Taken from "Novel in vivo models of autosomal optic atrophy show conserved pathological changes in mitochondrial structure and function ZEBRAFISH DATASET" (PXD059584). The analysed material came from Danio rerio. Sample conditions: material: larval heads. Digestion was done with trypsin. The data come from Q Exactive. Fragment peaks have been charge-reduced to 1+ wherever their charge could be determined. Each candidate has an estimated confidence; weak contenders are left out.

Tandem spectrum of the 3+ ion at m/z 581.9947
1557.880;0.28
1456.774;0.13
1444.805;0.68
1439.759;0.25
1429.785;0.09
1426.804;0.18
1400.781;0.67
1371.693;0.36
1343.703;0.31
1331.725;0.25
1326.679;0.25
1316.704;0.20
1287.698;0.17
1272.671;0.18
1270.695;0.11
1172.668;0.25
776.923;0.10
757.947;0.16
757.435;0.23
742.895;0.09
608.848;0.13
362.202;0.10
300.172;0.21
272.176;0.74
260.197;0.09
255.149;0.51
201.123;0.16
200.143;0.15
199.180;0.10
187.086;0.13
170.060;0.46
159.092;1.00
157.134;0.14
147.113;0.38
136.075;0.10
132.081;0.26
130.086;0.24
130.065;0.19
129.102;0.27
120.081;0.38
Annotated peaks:
147.113: y1
260.197: y2
1331.725: y13
1444.805: y14
1557.880: y15
300.172: b2
1371.693: b13
129.102: y1-H2O
130.086: y1-NH3
1426.804: y14-H2O
272.176: a2
1343.703: a13
159.092: imm W
Proposed peptide: WLLDALPAVGTPVIIK, carrying a calcium ion in place of two protons (+37.947 Da) at an undetermined site
Posterior probability: 40%
Alternatives: other (60%)
Measured neutral mass: 1742.962 Da